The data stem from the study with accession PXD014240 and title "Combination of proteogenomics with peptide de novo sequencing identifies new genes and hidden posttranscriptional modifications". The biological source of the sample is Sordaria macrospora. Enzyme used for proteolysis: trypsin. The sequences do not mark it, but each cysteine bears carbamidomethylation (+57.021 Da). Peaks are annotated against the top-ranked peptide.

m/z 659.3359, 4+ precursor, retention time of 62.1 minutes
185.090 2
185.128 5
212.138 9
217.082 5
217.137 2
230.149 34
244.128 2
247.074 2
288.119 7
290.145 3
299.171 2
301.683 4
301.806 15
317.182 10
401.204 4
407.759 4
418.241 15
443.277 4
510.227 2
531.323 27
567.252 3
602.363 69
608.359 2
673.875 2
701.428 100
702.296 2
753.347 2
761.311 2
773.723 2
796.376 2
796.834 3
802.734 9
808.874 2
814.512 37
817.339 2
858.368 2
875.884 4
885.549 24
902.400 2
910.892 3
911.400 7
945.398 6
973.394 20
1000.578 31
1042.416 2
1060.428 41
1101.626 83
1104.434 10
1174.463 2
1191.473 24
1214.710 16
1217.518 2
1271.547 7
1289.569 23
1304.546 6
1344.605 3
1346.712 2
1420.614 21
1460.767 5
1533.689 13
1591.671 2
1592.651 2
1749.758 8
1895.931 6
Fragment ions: y2+ +DR (290.145) | y3+ +K (418.241) | y4+ +L (531.323) | y5+ +A (602.363) | y5++ (301.683) | y6+ +V (701.428) | y7+ +I (814.512) | y7++ (407.759) | y8+ +A (885.549) | y8++ (443.277) | y9+ +D (1000.578) | y10+ +T (1101.626) | y11+ +I (1214.710) | y13+ +DM (1460.767) | y17+ (1895.931) | b2+ +TK (230.149) | b3+ +S (317.182) | b12+ (1289.569) | b13+ +M (1420.614) | b14+ +I (1533.689) | b16+ +TD (1749.758) | b2-H2O+ (212.138) | b3-H2O+ (299.171) | b12-H2O+ (1271.547) | b13-NH3++ (702.296) | b15-H2O++ (808.874) | b17-NH3++ (902.400) | internal SP (185.090) | internal AI (185.128) | internal TD (217.082) | internal KD (244.128) | internal DM (247.074) | internal TDA (288.119) | internal ITDA (401.204) | internal PSTHGS (567.252)
Best candidate: TKSPSTHGSYQDMITDAIVALKDR
Probability correct: 0.99
Other candidates: -
Mods: none
Theoretical neutral mass: 2633.3119 Da
Error: +1.0 ppm
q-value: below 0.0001
From protein: Histone H1 (SMACR_05926, A0A8S8ZTV5)
Position in protein: 32-55
Taxon: Sordaria macrospora
Residues whose order the peaks leave open: T1-K2, P4-H7, G8-Q11, D23-R24